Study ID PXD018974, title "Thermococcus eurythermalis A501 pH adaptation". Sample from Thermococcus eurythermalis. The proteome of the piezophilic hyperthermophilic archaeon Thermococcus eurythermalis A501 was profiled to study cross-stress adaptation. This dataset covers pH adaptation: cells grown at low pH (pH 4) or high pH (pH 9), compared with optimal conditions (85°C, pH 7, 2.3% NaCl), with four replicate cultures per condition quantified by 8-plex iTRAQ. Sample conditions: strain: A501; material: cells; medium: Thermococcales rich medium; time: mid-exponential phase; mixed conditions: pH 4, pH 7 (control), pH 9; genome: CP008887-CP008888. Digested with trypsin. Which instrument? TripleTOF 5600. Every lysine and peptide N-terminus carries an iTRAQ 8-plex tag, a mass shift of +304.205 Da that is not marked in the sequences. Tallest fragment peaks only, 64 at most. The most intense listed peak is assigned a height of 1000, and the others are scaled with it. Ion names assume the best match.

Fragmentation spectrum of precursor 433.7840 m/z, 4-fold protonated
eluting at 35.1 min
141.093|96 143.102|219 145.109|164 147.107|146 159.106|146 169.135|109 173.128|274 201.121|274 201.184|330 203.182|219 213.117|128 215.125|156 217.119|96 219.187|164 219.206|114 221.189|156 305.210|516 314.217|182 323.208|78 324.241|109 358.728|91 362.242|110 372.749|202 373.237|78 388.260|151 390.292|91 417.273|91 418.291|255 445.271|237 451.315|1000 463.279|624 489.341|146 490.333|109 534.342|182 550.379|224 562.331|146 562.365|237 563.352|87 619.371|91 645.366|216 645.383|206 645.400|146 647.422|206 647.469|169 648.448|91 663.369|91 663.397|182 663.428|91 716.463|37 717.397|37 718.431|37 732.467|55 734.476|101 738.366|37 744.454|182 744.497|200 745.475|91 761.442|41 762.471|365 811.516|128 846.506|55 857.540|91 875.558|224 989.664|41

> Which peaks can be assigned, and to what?
y1 +K = 451.32 | y2 +V = 550.38 | y3 +P = 647.42 | y4 +P = 744.50 | y4++ = 372.75 | b2 +TG = 463.28 | b3 +V = 562.37 | b4 +T = 663.40 | b5 +V = 762.47 | b6 +L = 875.56 | b2-H2O = 445.27 | b4-H2O = 645.38 | b5-H2O = 744.45 | b6-H2O = 857.54 | a3 = 534.34 | a5 = 734.48 | tag ion = 305.21

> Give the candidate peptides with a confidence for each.
  TGVTVLLPPVK	0.99